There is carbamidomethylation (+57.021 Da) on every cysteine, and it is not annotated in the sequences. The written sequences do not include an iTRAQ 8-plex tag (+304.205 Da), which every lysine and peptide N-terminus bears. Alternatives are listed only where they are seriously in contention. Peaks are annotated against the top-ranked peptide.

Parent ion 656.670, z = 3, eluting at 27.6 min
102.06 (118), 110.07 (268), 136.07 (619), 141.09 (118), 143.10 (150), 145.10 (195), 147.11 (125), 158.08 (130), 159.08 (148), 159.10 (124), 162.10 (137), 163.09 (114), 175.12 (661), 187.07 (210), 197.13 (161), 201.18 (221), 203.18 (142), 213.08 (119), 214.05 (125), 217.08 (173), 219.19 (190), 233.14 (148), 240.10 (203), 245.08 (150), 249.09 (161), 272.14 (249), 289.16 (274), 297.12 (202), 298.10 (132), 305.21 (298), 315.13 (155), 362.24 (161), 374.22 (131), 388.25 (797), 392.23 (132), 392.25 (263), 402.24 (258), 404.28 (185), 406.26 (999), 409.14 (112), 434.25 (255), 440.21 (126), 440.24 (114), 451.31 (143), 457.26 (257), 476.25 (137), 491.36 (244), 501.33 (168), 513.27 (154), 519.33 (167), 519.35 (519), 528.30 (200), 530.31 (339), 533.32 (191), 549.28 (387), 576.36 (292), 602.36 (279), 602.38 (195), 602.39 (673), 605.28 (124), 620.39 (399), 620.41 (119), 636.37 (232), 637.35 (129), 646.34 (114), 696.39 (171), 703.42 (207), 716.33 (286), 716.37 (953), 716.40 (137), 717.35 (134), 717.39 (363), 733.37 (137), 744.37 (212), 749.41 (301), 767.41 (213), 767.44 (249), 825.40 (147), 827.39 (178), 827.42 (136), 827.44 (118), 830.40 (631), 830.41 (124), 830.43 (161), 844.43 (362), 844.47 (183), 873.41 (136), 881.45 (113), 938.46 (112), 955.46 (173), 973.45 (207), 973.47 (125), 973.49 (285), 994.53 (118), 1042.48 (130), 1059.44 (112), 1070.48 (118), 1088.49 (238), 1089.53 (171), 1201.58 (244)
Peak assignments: {"175.12": "y1", "289.16": "y2", "402.24": "y3", "530.31": "y4", "716.37": "y6", "844.43": "y7", "973.47": "y8", "1088.49": "y9", "1201.58": "y10", "406.26": "b1", "519.35": "b2", "620.39": "b3", "767.41": "b4", "827.39": "y7-NH3", "955.46": "y8-H2O", "1070.48": "y9-H2O", "716.33": "y12-H2O 2+", "501.33": "b2-H2O", "602.38": "b3-H2O", "749.41": "b4-H2O", "491.36": "a2", "315.13": "internal EQG", "102.06": "E immonium", "305.21": "intact tag"}
First choice: TITM(+15.99)LDEQGEQLNR
Assignment confidence: confident, 99%
Other contenders: -
PTMs: oxidation on M4; Formula: C74[13C]7H138N23[15N]O30S; Monoisotopic mass: 1966.9937 Da; Matched intensity: 34%; Organism: Felis catus; Neutral mass: 1966.988 Da; Stretches of unproven order: G9-E10

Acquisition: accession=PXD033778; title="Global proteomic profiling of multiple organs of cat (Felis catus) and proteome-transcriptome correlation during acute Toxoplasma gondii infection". organism=Felis catus. Conditions of this sample: time: 7 days post-infection. Proteolytic enzyme: trypsin. Data acquired on TripleTOF 5600.